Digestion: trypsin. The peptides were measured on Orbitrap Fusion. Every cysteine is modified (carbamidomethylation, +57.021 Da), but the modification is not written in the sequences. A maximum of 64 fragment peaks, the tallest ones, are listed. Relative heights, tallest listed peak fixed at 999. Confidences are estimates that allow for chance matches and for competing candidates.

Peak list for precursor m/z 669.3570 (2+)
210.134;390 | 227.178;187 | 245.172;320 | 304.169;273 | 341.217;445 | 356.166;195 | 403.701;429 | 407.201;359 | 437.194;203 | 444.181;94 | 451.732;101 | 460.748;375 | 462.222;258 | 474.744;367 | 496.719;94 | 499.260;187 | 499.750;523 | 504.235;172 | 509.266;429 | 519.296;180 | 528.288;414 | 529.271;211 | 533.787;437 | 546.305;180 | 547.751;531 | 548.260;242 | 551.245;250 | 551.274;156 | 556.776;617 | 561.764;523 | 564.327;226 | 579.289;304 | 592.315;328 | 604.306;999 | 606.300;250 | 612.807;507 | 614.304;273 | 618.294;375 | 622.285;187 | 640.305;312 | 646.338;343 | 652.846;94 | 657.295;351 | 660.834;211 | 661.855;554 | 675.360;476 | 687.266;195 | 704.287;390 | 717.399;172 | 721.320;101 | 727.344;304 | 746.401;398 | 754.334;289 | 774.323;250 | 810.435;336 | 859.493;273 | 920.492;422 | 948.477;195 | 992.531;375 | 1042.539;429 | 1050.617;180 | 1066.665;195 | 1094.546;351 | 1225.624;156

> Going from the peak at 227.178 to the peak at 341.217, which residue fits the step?
They sit 114.039 apart, and that matches asparagine (N) (residue mass 114.043).

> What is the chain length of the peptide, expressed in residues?
11 residues.

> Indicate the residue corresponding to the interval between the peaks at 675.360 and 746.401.
The match is alanine (A): gap 71.041, residue mass 71.037.

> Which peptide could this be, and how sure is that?
IINNHAFHFPK, 99%

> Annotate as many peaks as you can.
y_4 = 528.29, y_5 = 675.36, y_6 = 746.40, y_8^2+ = 499.26, y_10^2+ = 612.81, b_2 = 227.18, b_3 = 341.22, b_5 = 592.32, b_7 = 810.44, b_9 = 1094.55, y_10-17^2+ = 604.31, b_6-17 = 646.34, a_5 = 564.33, precursor-17^2+ = 660.83